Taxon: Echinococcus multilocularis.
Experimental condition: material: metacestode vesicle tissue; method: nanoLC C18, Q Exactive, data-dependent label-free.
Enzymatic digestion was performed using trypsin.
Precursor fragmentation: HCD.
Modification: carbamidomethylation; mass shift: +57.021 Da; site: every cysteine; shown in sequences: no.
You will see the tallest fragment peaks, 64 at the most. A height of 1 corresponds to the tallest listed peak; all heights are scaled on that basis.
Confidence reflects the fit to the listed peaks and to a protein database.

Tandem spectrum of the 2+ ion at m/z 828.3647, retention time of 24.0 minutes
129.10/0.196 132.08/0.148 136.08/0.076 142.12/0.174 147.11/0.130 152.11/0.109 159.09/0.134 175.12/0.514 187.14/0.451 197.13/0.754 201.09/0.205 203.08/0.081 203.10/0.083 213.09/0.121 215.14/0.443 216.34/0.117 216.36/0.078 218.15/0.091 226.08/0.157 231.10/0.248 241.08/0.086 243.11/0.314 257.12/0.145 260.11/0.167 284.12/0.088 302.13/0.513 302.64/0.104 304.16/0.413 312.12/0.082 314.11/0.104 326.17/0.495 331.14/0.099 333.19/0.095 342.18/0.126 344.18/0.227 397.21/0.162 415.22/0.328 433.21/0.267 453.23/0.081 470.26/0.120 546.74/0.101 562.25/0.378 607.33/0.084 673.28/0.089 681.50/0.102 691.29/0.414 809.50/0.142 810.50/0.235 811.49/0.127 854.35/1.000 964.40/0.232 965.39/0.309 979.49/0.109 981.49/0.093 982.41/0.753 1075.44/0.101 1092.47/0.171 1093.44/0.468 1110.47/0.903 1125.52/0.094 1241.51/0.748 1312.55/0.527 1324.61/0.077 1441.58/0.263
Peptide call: LTEAMQQYEEEER
Assignment confidence: almost certain, 99%
Modifications: none
Precursor mass error: +0.2 ppm
Bonds covered: 11 of 12
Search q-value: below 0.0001
Protein match: Hsp90 chaperone protein kinase-targeting subunit (EmuJ_000920400, A0A068YH70)
Position in protein: 276-288
Species: Echinococcus multilocularis
Residues whose order the peaks leave open: L1-T2
Fragment ions:
ion	m/z
y1	175.12
y2	304.16
y3	433.21
y4	562.25
y5	691.29
y6	854.35
y7	982.41
y8	1110.47
y9	1241.51
y10	1312.55
y11	1441.58
b2	215.14
b3	344.18
b4	415.22
y5-H2O	673.28
y7-H2O	964.40
y7-NH3	965.39
y8-H2O	1092.47
y8-NH3	1093.44
y8-H2O^2+	546.74
b2-H2O	197.13
b3-H2O	326.17
b4-H2O	397.21
a2	187.14
int(EA)	201.09
int(AM)	203.08
int(TE-CO)	203.10
int(TE-H2O)	213.09
int(TE)	231.10
int(QQ)	257.12
int(MQ)	260.11
int(TEA-H2O)	284.12
int(TEA)	302.13
int(AMQ)	331.14
immonium Y	136.08